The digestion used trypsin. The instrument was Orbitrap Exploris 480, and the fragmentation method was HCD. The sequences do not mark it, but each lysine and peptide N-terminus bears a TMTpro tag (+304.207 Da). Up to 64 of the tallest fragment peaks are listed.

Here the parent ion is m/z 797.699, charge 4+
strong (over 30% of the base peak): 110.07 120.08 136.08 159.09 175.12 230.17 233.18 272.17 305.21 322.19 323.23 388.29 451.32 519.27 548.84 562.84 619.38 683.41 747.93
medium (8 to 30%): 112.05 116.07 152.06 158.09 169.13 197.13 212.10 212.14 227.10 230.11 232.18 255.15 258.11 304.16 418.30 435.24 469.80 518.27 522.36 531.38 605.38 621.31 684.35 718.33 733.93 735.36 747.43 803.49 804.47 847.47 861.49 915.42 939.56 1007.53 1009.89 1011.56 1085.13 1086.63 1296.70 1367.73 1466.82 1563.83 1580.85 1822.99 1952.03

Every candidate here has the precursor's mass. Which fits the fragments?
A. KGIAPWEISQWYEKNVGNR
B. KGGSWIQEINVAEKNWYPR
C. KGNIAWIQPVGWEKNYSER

KGGSWIQEINVAEKNWYPR, candidate B. Match counts for b and y ions: 1 for A, 18 for B and 2 for C.

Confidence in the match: 99%
Labelled peaks: 175.12 y1, 272.17 y2, 435.24 y3, 621.31 y4, 735.36 y5, 1296.70 y7, 1367.73 y8, 1466.82 y9, 1580.85 y10, 847.47 y11++, 1822.99 y12, 469.80 b4++, 562.84 b5++, 619.38 b6++, 683.41 b7++, 747.93 b8++, 804.47 b9++, 861.49 b10++, 158.09 y1-NH3, 255.15 y2-NH3, 718.33 y5-NH3, 1563.83 y10-NH3, 230.11 int(QE-CO), 258.11 int(QE), 747.43 int(AEKN), 136.08 immonium Y, 159.09 immonium W, 305.21 intact tag